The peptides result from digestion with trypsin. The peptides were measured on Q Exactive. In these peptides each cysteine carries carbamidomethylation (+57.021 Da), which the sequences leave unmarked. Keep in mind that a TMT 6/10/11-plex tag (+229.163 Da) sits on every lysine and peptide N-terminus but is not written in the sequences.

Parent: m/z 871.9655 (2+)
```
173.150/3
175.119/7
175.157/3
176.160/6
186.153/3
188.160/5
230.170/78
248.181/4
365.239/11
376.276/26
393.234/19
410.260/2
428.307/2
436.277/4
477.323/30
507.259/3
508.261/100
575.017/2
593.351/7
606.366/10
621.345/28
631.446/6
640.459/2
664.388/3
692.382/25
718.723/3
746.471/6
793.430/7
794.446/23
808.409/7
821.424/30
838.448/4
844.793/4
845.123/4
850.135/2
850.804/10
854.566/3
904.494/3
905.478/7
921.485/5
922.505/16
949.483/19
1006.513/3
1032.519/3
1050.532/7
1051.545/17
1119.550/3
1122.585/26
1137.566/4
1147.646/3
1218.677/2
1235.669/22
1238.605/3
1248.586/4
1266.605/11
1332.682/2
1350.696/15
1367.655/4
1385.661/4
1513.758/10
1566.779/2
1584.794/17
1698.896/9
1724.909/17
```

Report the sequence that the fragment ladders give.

Neutral mass 1741.916 Da (precursor m/z 871.9655, 2+).

y series, read from the C-terminus, starting from water plus a proton (19.018):
y1 376.276: +357.258 = K(+229.16)
y2 477.323: +101.047 = T
y3 606.366: +129.043 = E
y5 794.446: +188.080 = a gap that fits G + M, or S + T (order open)
y6 922.505: +128.059 = Q
y7 1051.545: +129.040 = E
y8 1122.585: +71.040 = A
y9 1235.669: +113.084 = L/I
y10 1350.696: +115.027 = D
Remaining mass between the last y ion and MH+: 392.23 = Y with the terminal +229.16

With a proton (1.007) as the starting point, the b ladder from the N-terminus reads:
b1 393.234: +392.227 = Y with the terminal +229.16
b2 508.261: +115.027 = D
b3 621.345: +113.084 = L/I
b4 692.382: +71.037 = A
b5 821.424: +129.042 = E
b6 949.483: +128.059 = Q
b7 1050.532: +101.049 = T
b8 1137.566: +87.034 = S
b9 1266.605: +129.039 = E
b10 1367.655: +101.050 = T
From the last b ion to the whole peptide (MH+, less water): 357.26 = K(+229.16)

Answer: the peptide is YDIAEQTSETK, with calculated mass 1741.914 Da. The mass differences alone cannot distinguish L from I.

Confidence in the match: high
Labelled peaks:
508.26,b2
230.17,tag ion
821.42,b5
477.32,y2
621.35,b3
376.28,y1
1122.59,y8
692.38,b4
794.45,y5
1235.67,y9
393.23,b1
949.48,b6
1051.55,y7
922.51,y6
1350.70,y10
365.24,a1
1266.61,b9
606.37,y3
1050.53,b7
793.43,a5
593.35,a3
905.48,y6-NH3
921.49,a6
1367.66,b10
1137.57,b8
1248.59,b9-H2O
1032.52,b7-H2O
904.49,y6-H2O
1238.61,a9
664.39,a4
1119.55,b8-H2O
1332.68,y10-H2O